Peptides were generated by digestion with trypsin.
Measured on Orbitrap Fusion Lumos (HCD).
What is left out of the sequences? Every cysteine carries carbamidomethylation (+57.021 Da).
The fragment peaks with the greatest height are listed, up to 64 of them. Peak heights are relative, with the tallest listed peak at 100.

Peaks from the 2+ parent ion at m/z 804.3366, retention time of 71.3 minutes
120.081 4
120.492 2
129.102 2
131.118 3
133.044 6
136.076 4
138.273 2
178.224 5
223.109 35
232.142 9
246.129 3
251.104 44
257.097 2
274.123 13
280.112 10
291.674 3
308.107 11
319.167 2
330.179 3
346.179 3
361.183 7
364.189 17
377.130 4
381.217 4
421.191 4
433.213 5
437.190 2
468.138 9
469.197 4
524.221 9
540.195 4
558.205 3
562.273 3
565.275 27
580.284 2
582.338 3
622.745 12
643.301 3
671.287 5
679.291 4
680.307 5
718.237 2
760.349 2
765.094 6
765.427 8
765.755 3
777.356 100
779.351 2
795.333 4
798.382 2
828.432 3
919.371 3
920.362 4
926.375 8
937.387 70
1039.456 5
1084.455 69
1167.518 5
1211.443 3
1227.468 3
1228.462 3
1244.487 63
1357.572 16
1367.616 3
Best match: SYICFCPDGFEGR, 0.99
Modifications: only the fixed ones; Calculated monoisotopic mass: 1606.6544 Da; Precursor mass error: +2.6 ppm; Intensity explained: 84%; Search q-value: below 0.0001; Measured neutral mass: 1606.659 Da
Peak labels:
120.081	immonium F
133.044	immonium C(cam)
136.076	immonium Y
223.109	a2
232.142	y2
246.129	internal IC-CO
251.104	b2
274.123	internal IC
280.112	internal CF-CO
308.107	internal CF
346.179	b3-H2O
361.183	y3
364.189	b3
421.191	internal ICF
437.190	internal YIC
468.138	internal CFC
469.197	y8^2+
524.221	b4
565.275	y5
622.745	y10^2+
671.287	b5
679.291	y11^2+
680.307	y6
777.356	y7
795.333	precursor-H2O^2+
919.371	y8-H2O
920.362	y8-NH3
937.387	y8
1084.455	y9
1227.468	y10-NH3
1228.462	y10-NH3 isotope
1244.487	y10
1357.572	y11